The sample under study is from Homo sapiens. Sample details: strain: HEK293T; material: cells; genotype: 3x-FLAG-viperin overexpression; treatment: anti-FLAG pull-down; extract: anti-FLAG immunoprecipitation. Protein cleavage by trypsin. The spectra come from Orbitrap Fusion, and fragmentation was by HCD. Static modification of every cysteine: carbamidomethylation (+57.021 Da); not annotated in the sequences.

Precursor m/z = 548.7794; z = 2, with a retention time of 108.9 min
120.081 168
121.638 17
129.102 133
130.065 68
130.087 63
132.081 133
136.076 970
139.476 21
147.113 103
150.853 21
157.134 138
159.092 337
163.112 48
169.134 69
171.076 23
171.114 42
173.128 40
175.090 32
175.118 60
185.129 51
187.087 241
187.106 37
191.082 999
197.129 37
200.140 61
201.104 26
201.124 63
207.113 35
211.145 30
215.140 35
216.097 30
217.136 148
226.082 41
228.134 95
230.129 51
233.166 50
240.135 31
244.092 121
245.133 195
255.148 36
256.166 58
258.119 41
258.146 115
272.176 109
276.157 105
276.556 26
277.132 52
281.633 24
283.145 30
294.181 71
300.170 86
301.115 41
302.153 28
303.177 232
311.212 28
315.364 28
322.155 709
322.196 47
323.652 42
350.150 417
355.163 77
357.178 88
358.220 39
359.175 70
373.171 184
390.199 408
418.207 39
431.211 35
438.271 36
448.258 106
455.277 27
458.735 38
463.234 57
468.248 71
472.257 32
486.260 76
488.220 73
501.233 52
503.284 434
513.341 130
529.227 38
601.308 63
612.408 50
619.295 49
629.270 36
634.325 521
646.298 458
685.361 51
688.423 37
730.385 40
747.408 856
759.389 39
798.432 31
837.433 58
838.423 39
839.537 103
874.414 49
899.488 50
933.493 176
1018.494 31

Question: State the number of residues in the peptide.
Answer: 8 residues in total.

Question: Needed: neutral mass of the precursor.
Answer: Subtract 1.00728 from the m/z and multiply the result by 2: 1095.544 Da.

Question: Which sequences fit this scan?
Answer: YWLMLNEK
Posterior probability: 0.99

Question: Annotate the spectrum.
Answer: 136.076 = immonium Y, 747.408 = y6, 322.155 = a2, 634.325 = y5, 503.284 = y4, 350.150 = b2, 390.199 = y3, 159.092 = immonium W, 245.133 = int(LM), 373.171 = y3-NH3, 933.493 = y7, 217.136 = int(LM-CO), 129.102 = y1-H2O, 244.092 = int(NE), 258.146 = y2-H2O, 272.176 = int(WL-CO), 276.157 = y2, 147.113 = y1, 228.134 = int(LN), 357.178 = int(LNE), 300.170 = int(WL), 486.260 = y4-NH3, 488.220 = int(MLNE), 359.175 = int(MLN), 130.087 = y1-NH3, 200.140 = int(LN-CO), 463.234 = b3, 226.082 = int(NE-H2O), 730.385 = y6-NH3, 458.735 = y7-NH3^2+, 431.211 = int(WLM), 472.257 = int(LMLN), 216.097 = int(NE-CO)

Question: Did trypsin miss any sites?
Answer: Missed sites: 0.

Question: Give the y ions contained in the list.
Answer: y1, y2, y3, y4, y5, y6 and y7.

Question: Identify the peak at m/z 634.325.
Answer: What appears at m/z 634.325 is y5, namely the last 5 residues (MLNEK), charge 1+.